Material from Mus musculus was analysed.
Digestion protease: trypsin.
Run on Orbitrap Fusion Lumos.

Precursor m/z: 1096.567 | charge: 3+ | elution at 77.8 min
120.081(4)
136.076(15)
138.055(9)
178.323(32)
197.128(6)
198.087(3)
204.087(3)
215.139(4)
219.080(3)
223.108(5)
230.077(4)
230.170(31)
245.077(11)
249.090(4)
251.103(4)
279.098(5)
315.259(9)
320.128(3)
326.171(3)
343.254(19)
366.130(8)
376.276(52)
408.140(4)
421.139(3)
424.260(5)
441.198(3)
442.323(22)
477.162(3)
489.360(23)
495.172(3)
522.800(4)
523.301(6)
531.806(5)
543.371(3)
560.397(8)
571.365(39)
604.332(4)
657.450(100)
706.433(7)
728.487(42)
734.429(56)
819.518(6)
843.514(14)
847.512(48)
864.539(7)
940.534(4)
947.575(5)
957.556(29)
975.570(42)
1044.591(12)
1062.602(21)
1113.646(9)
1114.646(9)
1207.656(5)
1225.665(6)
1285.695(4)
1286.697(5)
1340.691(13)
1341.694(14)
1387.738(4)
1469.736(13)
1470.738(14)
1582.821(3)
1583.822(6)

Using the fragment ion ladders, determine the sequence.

The neutral mass calculated from the precursor m/z 1096.567 and charge 3+ is 3286.679 Da.

The y-ion series, read from the C-terminus, with a start of 19.018 (water plus a proton):
y1 376.276: +357.258 = K(+229.16)
y2 489.360: +113.084 = L/I
y3 560.397: +71.037 = A
y4 657.450: +97.053 = P
y5 728.487: +71.037 = A
y6 843.514: +115.027 = D
y7 957.556: +114.042 = N
y 1113.646: +156.090 = tentatively R, or G + V, order unknown
y 1285.695: +172.049 = tentatively D + G, order unknown
MH+ - last y ion: 2001.99 = an unread stretch

b ions read from the N-terminal end; the starting point is a proton (1.007):
b1 343.254: +342.247 = L/I with the terminal +229.16
b2 442.323: +99.069 = V
b3 571.365: +129.042 = E
b4 734.429: +163.064 = Y
b5 847.512: +113.083 = L/I
b6 975.570: +128.058 = Q
b7 1062.602: +87.032 = S
b8 1225.665: +163.063 = Y
b9 1340.691: +115.026 = D
b10 1469.736: +129.045 = E
b11 1582.821: +113.085 = L/I

Joining the ladders at b 1582.821 and y 1285.695: 420.18 = an unread stretch

Reading, N- to C-terminus: (tmt)-LVEYLQSYDEL<420.18><172.049><156.090>NDAPALK(tmt) (unresolved stretches are given as masses). Any L could be I.

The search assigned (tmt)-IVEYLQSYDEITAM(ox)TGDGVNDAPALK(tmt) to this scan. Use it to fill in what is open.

420.18 Da is TAM(ox)T, whose residues add up to 420.168.
172.049 Da is GD, whose residues add up to 172.048.
156.090 Da is GV, whose residues add up to 156.090.
Total: 3286.668 Da calculated, 3286.679 Da from the precursor.

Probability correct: 99%
Assigned peaks: [(376.276, "y1"), (489.360, "y2"), (560.397, "y3"), (657.450, "y4"), (728.487, "y5"), (843.514, "y6"), (957.556, "y7"), (1113.646, "y9"), (1285.695, "y11"), (343.254, "b1"), (442.323, "b2"), (571.365, "b3"), (734.429, "b4"), (847.512, "b5"), (975.570, "b6"), (1062.602, "b7"), (1225.665, "b8"), (1340.691, "b9"), (1469.736, "b10"), (1582.821, "b11"), (940.534, "y7-NH3"), (1044.591, "b7-H2O"), (1207.656, "b8-H2O"), (315.259, "a1"), (543.371, "a3"), (706.433, "a4"), (819.518, "a5"), (947.575, "a6"), (197.128, "internal IT-H2O"), (215.139, "internal IT"), (219.080, "internal AM(ox)"), (223.108, "internal SY-CO"), (230.077, "internal ND"), (245.077, "internal DE"), (249.090, "internal M(ox)T"), (251.103, "internal SY"), (279.098, "internal YD"), (320.128, "internal TAM(ox)"), (366.130, "internal SYD"), (408.140, "internal YDE"), (421.139, "internal M(ox)TGD"), (495.172, "internal SYDE"), (136.076, "imm. Y"), (230.170, "cleaved tag"), (1114.646, "y9 isotope"), (1286.697, "y11 isotope"), (1341.694, "b9 isotope"), (1470.738, "b10 isotope")]